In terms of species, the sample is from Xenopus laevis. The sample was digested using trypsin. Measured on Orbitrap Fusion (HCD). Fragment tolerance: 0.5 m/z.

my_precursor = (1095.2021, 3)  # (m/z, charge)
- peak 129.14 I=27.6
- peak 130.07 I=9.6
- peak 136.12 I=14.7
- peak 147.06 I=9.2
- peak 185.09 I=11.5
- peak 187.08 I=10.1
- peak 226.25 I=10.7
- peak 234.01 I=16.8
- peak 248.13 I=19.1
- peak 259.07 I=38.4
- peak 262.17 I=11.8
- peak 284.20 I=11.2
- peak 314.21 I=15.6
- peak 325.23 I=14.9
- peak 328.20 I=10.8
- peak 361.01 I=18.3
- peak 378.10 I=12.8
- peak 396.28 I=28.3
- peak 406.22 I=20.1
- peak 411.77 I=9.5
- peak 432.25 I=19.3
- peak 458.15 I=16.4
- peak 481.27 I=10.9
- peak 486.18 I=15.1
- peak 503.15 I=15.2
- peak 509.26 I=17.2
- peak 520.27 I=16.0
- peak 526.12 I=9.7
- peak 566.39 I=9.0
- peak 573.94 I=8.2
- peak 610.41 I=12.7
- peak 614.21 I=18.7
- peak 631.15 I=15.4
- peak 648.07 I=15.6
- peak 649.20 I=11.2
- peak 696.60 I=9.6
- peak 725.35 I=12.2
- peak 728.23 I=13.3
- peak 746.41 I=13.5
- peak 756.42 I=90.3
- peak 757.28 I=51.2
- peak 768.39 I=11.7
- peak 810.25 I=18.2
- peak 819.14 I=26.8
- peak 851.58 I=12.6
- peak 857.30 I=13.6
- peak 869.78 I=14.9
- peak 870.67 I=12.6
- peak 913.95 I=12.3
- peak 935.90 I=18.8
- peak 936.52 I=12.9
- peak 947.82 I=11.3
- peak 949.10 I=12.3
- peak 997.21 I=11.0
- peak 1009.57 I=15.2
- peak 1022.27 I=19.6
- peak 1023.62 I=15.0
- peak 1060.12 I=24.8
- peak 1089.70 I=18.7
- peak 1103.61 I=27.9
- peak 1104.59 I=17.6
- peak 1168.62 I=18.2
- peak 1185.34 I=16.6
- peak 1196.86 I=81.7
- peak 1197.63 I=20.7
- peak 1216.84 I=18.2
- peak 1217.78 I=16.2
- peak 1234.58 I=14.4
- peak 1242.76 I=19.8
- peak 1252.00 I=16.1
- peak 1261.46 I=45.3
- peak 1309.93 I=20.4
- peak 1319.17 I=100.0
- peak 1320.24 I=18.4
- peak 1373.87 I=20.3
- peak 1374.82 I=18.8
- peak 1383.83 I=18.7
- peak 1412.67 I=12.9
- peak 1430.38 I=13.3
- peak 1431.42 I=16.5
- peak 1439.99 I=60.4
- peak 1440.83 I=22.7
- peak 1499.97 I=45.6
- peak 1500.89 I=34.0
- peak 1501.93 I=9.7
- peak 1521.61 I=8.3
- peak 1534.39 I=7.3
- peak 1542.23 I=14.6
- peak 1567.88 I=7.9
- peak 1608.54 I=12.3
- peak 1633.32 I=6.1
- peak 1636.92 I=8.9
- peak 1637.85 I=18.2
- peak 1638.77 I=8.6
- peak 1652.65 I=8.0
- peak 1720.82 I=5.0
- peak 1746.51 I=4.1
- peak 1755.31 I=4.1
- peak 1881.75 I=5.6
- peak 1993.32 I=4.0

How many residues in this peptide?
The peptide is 31 residues long.

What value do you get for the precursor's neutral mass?
A neutral mass of 3282.584 Da follows from (m/z − 1.00728) × 3.

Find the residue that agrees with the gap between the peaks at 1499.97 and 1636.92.
For a gap of 136.95, the match is histidine (H), with residue mass 137.06.

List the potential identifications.
SGNFNQDEGSETFSFHPSVISFLPGGLAITK
ID confidence: 0.99

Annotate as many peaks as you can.
129.14: y(1)-H2O; 147.06: y(1); 248.13: y(2); 259.07: b(3); 378.10: a(4); 406.22: b(4); 432.25: y(4); 503.15: b(5)-NH3; 520.27: b(5); 756.42: y(8); 757.28: y(8) iso1; 819.14: y(16) 2+; 935.90: y(18) 2+; 1009.57: y(19) 2+; 1060.12: y(20) 2+; 1103.61: y(11); 1104.59: y(11) iso1; 1196.86: y(23) 2+; 1216.84: y(12); 1217.78: y(12) iso1; 1261.46: y(24) 2+; 1439.99: y(27) 2+; 1499.97: y(15); 1500.89: y(15) iso1; 1636.92: y(16); 1881.75: b(17)